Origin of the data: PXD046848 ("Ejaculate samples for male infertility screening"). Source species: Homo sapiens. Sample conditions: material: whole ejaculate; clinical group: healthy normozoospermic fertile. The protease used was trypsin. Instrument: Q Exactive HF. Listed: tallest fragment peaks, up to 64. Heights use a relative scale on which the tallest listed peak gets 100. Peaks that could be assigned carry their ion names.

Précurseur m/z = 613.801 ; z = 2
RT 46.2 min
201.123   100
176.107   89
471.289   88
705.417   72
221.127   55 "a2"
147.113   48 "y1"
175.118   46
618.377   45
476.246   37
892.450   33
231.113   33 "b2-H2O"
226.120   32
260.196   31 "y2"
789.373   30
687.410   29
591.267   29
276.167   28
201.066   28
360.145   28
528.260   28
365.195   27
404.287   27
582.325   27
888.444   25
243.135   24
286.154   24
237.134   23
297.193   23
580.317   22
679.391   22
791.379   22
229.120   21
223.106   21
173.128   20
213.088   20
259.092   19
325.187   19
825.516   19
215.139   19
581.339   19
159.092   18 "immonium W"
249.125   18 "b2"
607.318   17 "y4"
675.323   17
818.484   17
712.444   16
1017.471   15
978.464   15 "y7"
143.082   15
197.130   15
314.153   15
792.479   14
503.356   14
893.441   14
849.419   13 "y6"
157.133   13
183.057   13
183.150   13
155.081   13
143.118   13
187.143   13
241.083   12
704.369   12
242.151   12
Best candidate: FTEEIEW[Dioxidation]LK
Estimated confidence: 40%
Next best: something unlisted, 60%